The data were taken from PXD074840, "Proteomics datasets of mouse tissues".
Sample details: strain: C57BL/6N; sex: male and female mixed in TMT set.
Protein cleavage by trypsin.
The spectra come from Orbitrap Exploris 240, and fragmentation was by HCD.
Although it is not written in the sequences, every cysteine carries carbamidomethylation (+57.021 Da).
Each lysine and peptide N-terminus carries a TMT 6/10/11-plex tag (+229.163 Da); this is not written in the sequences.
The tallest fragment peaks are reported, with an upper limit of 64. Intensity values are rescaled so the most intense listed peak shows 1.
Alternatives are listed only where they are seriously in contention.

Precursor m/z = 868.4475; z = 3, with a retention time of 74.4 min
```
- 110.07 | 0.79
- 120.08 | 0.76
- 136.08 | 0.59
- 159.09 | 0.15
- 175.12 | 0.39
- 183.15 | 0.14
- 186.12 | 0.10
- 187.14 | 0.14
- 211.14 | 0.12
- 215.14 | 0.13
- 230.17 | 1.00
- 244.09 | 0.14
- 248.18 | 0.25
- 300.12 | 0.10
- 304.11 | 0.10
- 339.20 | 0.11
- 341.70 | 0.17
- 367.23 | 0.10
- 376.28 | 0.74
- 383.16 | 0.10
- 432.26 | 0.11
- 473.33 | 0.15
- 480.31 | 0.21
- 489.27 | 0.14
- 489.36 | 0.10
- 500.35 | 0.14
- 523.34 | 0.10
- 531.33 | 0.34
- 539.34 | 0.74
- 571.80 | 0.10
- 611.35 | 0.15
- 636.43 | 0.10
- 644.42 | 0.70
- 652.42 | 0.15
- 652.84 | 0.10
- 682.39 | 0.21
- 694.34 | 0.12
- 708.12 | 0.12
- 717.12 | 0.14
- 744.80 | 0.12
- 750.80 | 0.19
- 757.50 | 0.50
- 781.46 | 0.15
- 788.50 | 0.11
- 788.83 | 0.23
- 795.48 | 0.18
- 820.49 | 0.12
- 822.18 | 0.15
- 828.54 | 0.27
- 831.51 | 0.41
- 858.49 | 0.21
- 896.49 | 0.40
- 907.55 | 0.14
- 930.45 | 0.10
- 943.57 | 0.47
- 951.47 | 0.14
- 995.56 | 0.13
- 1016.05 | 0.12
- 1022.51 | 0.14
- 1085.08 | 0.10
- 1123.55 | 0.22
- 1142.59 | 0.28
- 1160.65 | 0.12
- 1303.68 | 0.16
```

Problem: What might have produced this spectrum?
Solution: HLMALTMDPLQTASVQWFER
Chance of being right: 0.99
Runners-up: none in contention

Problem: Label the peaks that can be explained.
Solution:
| m/z | ion |
|---|---|
| 230.17 | whole tag |
| 110.07 | imm(H) |
| 120.08 | imm(F) |
| 175.12 | y1 |
| 1142.59 | b8 |
| 1123.55 | y9 |
| 682.39 | b4 |
| 480.31 | b2 |
| 795.48 | b5 |
| 341.70 | b4 2+ |
| 611.35 | b3 |
| 159.09 | imm(W) |
| 1022.51 | y8 |
| 951.47 | y7 |
| 339.20 | PLQ internal |
| 367.23 | b1 |
| 571.80 | b8 2+ |

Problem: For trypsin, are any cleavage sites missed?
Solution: Missed sites: 0.

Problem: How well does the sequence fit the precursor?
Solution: The m/z calculates to 868.4486, so the error is -1.2 ppm.

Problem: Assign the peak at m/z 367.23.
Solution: The signal at m/z 367.23 is annotated b1: the first residue (H), charge 1+.

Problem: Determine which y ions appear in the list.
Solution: y1, y7, y8 and y9.